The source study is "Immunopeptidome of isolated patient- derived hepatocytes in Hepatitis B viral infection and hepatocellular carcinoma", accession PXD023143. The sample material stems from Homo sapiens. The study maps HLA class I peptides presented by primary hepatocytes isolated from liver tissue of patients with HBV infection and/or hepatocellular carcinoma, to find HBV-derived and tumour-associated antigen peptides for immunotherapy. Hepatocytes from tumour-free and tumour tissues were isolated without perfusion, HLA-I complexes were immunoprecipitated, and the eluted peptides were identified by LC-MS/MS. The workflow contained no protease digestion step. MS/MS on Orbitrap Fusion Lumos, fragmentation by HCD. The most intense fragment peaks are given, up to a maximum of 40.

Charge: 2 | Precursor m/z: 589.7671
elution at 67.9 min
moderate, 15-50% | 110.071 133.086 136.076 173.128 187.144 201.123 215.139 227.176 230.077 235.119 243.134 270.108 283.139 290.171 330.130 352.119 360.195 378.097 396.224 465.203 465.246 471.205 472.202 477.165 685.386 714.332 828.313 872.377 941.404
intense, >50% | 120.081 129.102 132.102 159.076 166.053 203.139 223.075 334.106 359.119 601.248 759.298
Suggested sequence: NDELEIIEGM(ox)
How sure: 99%
Mods: oxidation on M10; Elemental formula: C48H79N11O21S; Theoretical neutral mass: 1177.5173 Da; Share of listed intensity explained: 37%; Taxon: Homo sapiens; Order not fixed by the main ion series: N1-D2
Fragment ions:
y2 223.075
y2-CH4SO 159.076
y1 166.053
y3-H2O 334.106
b3 359.119
b5 601.248
b2 230.077
b4 472.202
y3 352.119
y4 465.203
b6 714.332